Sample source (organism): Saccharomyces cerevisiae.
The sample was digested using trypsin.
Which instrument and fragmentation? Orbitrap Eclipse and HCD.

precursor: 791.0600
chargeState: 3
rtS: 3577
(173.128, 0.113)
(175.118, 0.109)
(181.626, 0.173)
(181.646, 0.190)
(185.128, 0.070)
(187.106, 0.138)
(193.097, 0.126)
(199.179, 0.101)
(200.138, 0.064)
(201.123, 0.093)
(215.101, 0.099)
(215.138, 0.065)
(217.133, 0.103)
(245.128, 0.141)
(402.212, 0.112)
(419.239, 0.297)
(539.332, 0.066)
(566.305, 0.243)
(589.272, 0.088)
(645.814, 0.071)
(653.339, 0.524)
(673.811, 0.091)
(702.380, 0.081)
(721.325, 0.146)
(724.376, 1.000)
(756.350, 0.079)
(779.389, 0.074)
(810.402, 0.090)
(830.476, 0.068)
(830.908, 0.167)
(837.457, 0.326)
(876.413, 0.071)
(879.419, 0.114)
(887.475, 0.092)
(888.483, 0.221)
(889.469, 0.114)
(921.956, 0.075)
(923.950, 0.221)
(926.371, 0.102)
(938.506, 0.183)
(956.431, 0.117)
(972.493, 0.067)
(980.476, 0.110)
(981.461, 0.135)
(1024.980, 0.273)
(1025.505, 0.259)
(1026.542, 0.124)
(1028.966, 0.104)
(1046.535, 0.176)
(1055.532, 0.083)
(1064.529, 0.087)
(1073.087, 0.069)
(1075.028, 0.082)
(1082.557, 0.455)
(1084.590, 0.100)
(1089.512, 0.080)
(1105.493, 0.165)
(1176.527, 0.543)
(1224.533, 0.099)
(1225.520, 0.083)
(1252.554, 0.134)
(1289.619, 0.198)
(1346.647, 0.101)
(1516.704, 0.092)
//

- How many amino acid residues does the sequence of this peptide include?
  22 residues.

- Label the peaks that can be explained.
  175.118  y(1)
419.239  y(3)
566.305  y(4)
653.339  y(5)
724.376  y(6)
837.457  y(7)
938.506  y(8)
1082.557  y(10)
721.325  b(6)
1105.493  b(10)
1176.527  b(11)
1289.619  b(12)
1346.647  b(13)
673.811  b(13) 2+
1025.505  b(20) 2+
402.212  y(3)-NH3
1516.704  b(15)-H2O
193.097  a(2)
173.128  internal-SL-CO
185.128  internal-AI
201.123  internal-SL
215.138  internal-TL
217.133  internal-FP-CO
245.128  internal-FP

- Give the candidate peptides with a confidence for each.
  GYSLYHPSAEAIGSTLASFPFR
Estimated probability: 99%

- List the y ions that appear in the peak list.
  y1, y3, y4, y5, y6, y7, y8 and y10.

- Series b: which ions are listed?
  b6, b10, b11, b12, b13 and b20.

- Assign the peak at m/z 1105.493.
  The ion b(10) gives the peak at m/z 1105.493; it corresponds to the first 10 residues (GYSLYHPSAE), charge 1+.